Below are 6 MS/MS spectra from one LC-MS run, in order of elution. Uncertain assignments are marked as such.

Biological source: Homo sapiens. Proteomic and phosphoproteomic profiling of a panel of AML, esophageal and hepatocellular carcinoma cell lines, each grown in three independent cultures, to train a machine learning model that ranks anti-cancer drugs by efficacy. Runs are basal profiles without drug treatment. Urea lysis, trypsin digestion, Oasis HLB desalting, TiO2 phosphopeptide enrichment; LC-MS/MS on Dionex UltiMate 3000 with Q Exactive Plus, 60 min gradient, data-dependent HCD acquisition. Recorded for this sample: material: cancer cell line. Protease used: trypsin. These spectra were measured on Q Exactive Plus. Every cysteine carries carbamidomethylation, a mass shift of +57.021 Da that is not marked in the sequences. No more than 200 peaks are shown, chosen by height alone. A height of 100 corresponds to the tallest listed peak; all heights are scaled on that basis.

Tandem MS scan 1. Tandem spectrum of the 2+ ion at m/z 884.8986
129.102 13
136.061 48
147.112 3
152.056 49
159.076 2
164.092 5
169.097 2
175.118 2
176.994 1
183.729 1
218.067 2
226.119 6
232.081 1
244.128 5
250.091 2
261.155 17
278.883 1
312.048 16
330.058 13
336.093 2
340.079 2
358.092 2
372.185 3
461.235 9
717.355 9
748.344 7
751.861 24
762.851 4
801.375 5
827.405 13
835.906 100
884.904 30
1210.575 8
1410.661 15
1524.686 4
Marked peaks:
147.112,y1
261.155,y2
461.235,y4
748.344,y7
717.355,y13++
169.097,b2
336.093,b3
129.102,y1-H2O
244.128,y2-NH3
372.185,y3-H2O
751.861,y14-H3PO4++
1210.575,b12-H3PO4
1410.661,b14-H3PO4
762.851,b15-H3PO4++
835.906,p-H3PO4++
159.076,int. SA
Plausible peptides:
#1 PAS[Phospho]PDRFAVSAEAENK 0.90

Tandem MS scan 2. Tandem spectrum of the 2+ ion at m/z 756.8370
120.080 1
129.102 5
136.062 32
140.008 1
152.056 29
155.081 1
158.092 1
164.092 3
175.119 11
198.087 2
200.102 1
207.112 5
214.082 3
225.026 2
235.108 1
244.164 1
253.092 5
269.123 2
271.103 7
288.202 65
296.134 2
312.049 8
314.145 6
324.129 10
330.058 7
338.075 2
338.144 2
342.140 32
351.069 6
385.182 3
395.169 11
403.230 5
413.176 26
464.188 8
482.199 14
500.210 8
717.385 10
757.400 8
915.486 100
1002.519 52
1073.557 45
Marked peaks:
175.119,y1
288.202,y2
403.230,y3
717.385,y7
915.486,y9
1002.519,y10
1073.557,y11
225.026,b2
158.092,y1-NH3
214.082,b3-H3PO4
271.103,b4-H3PO4
351.069,b4-H2O
342.140,b5-H3PO4
413.176,b6-H3PO4
500.210,b7-H3PO4
140.008,a1
200.102,int. GAA
Plausible peptides:
#1 S[Phospho]GSGAASPTGSAVDIR 0.80
#2 SGS[Phospho]GAASPTGSAVDIR 0.20
Too few site-determining ions to place the modification firmly.

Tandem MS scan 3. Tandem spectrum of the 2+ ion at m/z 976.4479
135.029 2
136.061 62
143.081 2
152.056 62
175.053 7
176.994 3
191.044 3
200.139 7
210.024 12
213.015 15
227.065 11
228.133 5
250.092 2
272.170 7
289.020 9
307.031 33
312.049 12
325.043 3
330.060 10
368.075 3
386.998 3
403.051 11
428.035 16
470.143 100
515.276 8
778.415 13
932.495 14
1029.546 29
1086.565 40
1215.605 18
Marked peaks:
272.170,y2
778.415,y8
932.495,y10
1029.546,y11
515.276,y11++
1086.565,y12
1215.605,y13
228.133,b2
200.139,a2
Plausible peptides:
#1 NLSS[Phospho]PSAEGPPGPPSGPAPR 0.60
#2 NLS[Phospho]SPSAEGPPGPPSGPAPR 0.20
#3 NLSSPS[Phospho]AEGPPGPPSGPAPR 0.10
Too few site-determining ions to place the modification firmly.

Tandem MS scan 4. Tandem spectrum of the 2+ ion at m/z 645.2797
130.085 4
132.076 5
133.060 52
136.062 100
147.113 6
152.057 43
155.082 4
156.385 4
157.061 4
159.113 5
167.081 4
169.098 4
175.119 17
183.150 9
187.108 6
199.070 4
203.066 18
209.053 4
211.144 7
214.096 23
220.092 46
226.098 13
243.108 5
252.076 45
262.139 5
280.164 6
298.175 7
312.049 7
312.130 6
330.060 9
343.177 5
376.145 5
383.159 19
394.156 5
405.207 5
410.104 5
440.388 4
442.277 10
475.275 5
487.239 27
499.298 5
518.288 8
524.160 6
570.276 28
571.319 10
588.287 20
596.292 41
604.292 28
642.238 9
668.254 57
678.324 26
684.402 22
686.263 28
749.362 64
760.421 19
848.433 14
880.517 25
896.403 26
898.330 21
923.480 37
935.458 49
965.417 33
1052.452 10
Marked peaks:
133.060,y1
220.092,y2
394.156,y4
604.292,y6
686.263,b5
896.403,b7
203.066,y2-NH3
376.145,y4-H2O
487.239,b4-H3PO4
588.287,b5-H3PO4
668.254,b5-H2O
343.177,b6-H3PO4++
383.159,b6-H2O++
965.417,b8-H2O
1052.452,b9-H2O
596.292,p-H3PO4++
280.164,int. PLS-H2O
298.175,int. PLS
Plausible peptides:
#1 RNS[Phospho]FTPLSSSN 0.95
Cleavage: one end was not made by the enzyme

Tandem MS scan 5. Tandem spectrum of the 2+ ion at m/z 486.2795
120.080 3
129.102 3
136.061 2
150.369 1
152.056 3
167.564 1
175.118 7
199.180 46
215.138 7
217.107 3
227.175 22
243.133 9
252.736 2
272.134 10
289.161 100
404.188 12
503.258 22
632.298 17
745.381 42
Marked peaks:
175.118,y1
289.161,y2
404.188,y3
503.258,y4
632.298,y5
745.381,y6
227.175,b2
272.134,y2-NH3
199.180,a2
215.138,int. LE-CO
243.133,int. LE
Plausible peptides:
#1 ILLEVN[Deamidated]NR 0.99

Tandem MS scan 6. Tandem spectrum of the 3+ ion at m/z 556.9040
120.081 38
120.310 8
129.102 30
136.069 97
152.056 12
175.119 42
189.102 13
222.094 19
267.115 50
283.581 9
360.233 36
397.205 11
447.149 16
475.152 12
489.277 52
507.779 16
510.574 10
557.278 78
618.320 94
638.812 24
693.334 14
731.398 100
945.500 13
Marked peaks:
175.119,y1
360.233,y3
489.277,y4
618.320,y5
731.398,y6
945.500,y8
638.812,y11-H3PO4++
267.115,a2
120.081,immonium F
Plausible peptides:
#1 MYS[Phospho]FDDVLEEGKR 0.98